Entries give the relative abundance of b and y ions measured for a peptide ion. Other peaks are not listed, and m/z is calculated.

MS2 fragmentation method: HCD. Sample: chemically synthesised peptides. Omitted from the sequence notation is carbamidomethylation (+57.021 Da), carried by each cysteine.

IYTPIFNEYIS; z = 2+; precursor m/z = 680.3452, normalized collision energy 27
106.050|13 [y1],
219.134|34 [y2],
277.155|57 [b2],
378.202|29 [b3],
382.197|5 [y3],
475.255|5 [b4],
588.339|18 [b5],
625.283|5 [y5],
735.408|15 [b6],
772.351|6 [y6],
849.451|13 [b7],
978.493|100 [b8],
982.488|18 [y8],
1141.556|63 [b9]

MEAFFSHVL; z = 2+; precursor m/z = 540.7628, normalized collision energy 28
132.102|14 [y1],
231.170|3 [y2],
261.090|100 [b2],
332.127|42 [b3],
368.229|14 [y3],
375.203|3 [y6 2+],
425.681|10 [b7 2+],
455.261|22 [y4],
479.196|3 [b4],
602.330|31 [y5],
749.398|35 [y6],
820.435|90 [y7],
850.355|5 [b7],
949.478|36 [y8]

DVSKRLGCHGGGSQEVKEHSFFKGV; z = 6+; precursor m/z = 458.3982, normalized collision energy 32
118.086|73 [y1],
175.108|62 [y2],
215.103|43 [b2],
293.669|6 [b5 2+],
299.173|12 [y5 2+],
302.135|2 [b3],
303.203|92 [y3],
342.689|12 [y6 2+],
351.847|24 [b9 3+],
370.854|13 [b10 3+],
389.861|9 [b11 3+],
393.217|30 [y10 3+],
408.868|23 [b12 3+],
411.219|22 [y7 2+],
430.230|7 [b4],
436.231|11 [y11 3+],
437.879|38 [b13 3+],
450.271|100 [y4],
458.737|37 [b8 2+],
475.740|17 [y8 2+],
480.565|9 [b14 3+],
523.579|7 [b15 3+],
526.935|9 [y14 3+],
527.267|46 [b9 2+],
539.788|62 [y9 2+],
545.942|9 [y15 3+],
564.950|20 [y16 3+],
589.322|30 [y10 2+],
597.340|27 [y5],
599.300|13 [b17 3+],
610.636|8 [y17 3+],
612.799|24 [b12 2+],
642.315|9 [b18 3+],
653.843|17 [y11 2+],
656.315|33 [b13 2+],
684.372|18 [y6],
720.344|22 [b14 2+],
784.865|10 [b15 2+],
821.430|7 [y7],
950.473|4 [y8]

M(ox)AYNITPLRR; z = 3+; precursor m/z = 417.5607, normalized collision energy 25
175.119|8 [y1],
219.080|9 [b2],
271.182|13 [y4 2+],
321.706|15 [y5 2+],
378.248|18 [y6 2+],
382.143|4 [b3],
435.269|61 [y7 2+],
496.186|1 [b4],
516.801|100 [y8 2+],
541.357|11 [y4],
552.320|55 [y9 2+],
609.270|2 [b5],
642.405|2 [y5]

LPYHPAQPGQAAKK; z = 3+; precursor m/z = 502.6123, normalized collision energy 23
147.113|6 [y1],
211.144|10 [b2],
275.208|1 [y2],
340.182|10 [b6 2+],
346.245|2 [y3],
350.211|70 [y7 2+],
374.207|2 [b3],
404.211|98 [b7 2+],
414.240|6 [y8 2+],
417.282|6 [y4],
452.737|2 [b8 2+],
481.248|9 [b9 2+],
498.285|41 [y10 2+],
511.266|15 [b4],
545.277|4 [b10 2+],
566.815|15 [y11 2+],
580.796|4 [b11 2+],
602.362|6 [y6],
616.315|2 [b12 2+],
648.346|40 [y12 2+],
679.356|12 [b6],
680.362|6 [b13 2+],
696.873|100 [y13 2+],
699.415|72 [y7],
807.415|22 [b7],
827.473|2 [y8],
995.563|5 [y10]

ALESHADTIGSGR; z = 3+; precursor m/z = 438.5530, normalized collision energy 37
175.119|14 [y1],
185.128|13 [b2],
232.140|8 [y2],
319.172|9 [y3],
376.194|100 [y4],
457.228|22 [y9 2+],
489.278|16 [y5],
500.744|6 [y10 2+],
538.262|7 [b5],
565.265|2 [y11 2+],
590.326|39 [y6],
609.299|5 [b6],
705.353|40 [y7],
724.326|11 [b7],
776.390|66 [y8],
825.374|4 [b8],
913.449|5 [y9],
1000.481|4 [y10]

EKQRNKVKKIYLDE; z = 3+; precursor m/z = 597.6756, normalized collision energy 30
148.060|47 [y1],
263.087|64 [y2],
392.725|11 [b6 2+],
442.259|24 [b7 2+],
626.896|16 [b10 2+],
708.428|24 [b11 2+],
764.970|100 [b12 2+],
767.441|9 [y12 2+],
822.483|69 [b13 2+],
908.509|18 [y7],
1007.577|7 [y8]

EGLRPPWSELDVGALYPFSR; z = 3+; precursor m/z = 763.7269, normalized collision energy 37
175.119|14 [y1],
187.071|4 [b2],
253.640|6 [y4 2+],
262.151|6 [y2],
277.158|3 [b5 2+],
300.155|1 [b3],
335.171|2 [y5 2+],
409.219|5 [y3],
456.257|42 [b4],
462.240|5 [b8 2+],
506.272|72 [y4],
526.762|7 [b9 2+],
553.309|1 [b5],
583.304|3 [b10 2+],
640.817|7 [b11 2+],
650.362|1 [b6],
669.336|62 [y5],
690.351|3 [b12 2+],
718.862|7 [b13 2+],
754.381|4 [b14 2+],
782.420|39 [y6],
836.441|16 [b7],
853.457|24 [y7],
892.454|2 [b16 2+],
910.478|100 [y8],
923.473|13 [b8],
1009.547|17 [y9],
1052.516|34 [b9],
1124.573|20 [y10],
1165.600|5 [b10],
1237.658|2 [y11],
1280.627|38 [b11],
1379.695|1 [b12],
1436.717|2 [b13],
1507.754|3 [b14]

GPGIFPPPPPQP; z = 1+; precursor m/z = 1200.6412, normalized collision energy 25
438.235|9 [y4],
535.287|39 [y5],
569.308|8 [b6],
632.340|38 [y6],
666.361|7 [b7],
729.393|100 [y7],
763.414|8 [b8],
860.466|4 [b9],
876.461|9 [y8],
1085.578|11 [b11]